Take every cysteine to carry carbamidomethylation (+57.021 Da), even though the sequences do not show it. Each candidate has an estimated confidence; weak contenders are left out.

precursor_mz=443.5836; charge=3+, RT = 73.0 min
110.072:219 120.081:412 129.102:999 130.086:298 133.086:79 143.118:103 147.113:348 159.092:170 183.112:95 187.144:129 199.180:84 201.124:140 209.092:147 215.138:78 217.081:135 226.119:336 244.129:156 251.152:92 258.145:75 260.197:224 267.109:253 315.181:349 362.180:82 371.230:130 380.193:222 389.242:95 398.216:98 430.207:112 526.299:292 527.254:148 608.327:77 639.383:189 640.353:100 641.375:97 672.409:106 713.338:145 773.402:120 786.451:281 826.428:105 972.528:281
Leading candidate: IDKWFLHEIK, probability 99%
PTMs: none
Molecular formula: C65H97N15O15
Error: +0.1 ppm
Intensity explained: 73%
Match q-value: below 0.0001
Source protein: Carbamoyl phosphate synthase large chain (carB, A0AAI8QGU9)
Protein's organism: Helicobacter cinaedi
Order not shown by the fragments: D2-K3
What each peak is:
  110.07 Imm-H
  120.08 Imm-F
  129.10 y1-H2O
  130.09 y1-NH3
  147.11 y1
  159.09 Imm-W
  201.12 a2
  244.13 internal DK
  251.15 internal LH
  260.20 y2
  267.11 internal HE
  315.18 internal KW
  362.18 internal LHE-H2O
  371.23 y3-H2O
  380.19 internal LHE
  389.24 y3
  398.22 internal FLH
  430.21 internal DKW
  526.30 y4
  608.33 y9^2
  639.38 y5
  786.45 y6
  972.53 y7

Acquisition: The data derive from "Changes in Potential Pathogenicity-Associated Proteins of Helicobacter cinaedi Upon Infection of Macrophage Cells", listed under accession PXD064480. Organism: Helicobacter cinaedi CCUG 18818 = ATCC BAA-847. Recorded for this sample: strain: ATCC BAA-847. Digested with trypsin. Run on Q Exactive HF.